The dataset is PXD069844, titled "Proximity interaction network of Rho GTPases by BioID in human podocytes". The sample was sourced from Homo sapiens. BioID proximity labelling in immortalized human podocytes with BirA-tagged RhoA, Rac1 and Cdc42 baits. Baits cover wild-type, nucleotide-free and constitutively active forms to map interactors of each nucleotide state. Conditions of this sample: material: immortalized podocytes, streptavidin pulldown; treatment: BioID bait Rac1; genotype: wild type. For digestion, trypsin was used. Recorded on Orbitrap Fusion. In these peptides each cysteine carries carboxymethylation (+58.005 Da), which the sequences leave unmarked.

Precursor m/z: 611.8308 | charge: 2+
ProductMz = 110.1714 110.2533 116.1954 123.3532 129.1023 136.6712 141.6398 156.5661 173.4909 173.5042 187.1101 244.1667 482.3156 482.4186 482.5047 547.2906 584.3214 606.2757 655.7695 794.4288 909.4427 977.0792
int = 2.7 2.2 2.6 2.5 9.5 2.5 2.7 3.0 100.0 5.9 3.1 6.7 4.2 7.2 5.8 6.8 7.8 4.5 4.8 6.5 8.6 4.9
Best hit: KGKDSLYAQGR (confidence 0.60); alternatively anything else (confidence 0.40)
Fragment assignments: 794.4288: y(7), 909.4427: y(8)